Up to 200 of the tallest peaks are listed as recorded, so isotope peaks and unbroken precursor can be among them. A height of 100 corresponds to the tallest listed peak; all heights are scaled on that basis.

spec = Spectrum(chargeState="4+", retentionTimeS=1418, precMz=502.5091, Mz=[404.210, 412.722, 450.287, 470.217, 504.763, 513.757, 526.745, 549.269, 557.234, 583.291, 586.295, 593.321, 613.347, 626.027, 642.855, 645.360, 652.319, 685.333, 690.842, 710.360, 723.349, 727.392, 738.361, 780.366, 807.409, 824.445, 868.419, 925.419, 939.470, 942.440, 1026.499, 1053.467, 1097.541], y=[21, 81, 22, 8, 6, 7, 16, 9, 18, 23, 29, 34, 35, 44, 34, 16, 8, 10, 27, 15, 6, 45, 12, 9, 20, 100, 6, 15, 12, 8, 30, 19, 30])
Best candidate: IQQEKPWASDPNYFKR [high, 99%]
Elemental formula: C92H135N25O26 | Precursor mass error: +3.1 ppm | Matched intensity: 64% | Cleavages seen: 8 of 15 | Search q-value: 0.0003 | Source protein: COP9 signalosome complex subunit 5a (CSN5A, Q8LAZ7) | Neutral mass: 2006.007 Da | Residues whose order the peaks leave open: I1-K5, P6-W7, F14-R16
Assigned peaks: 450.287 is y_3; 613.347 is y_4; 727.392 is y_5; 824.445 is y_6; 412.722 is y_6^2; 939.470 is y_7; 1026.499 is y_8; 513.757 is y_8^2; 1097.541 is y_9; 549.269 is y_9^2; 690.842 is y_11^2; 710.360 is y_5-NH3; 807.409 is y_6-NH3; 404.210 is y_6-NH3^2; 583.291 is b_10-H2O^2; 557.234 is internal-PWASD

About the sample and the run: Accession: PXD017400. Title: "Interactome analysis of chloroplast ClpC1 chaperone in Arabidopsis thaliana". The origin of the sample is Arabidopsis thaliana. Conditions of this sample: material: rosette leaf, StrepTactin affinity eluate. Proteolytic enzyme: trypsin. Recorded on Q Exactive.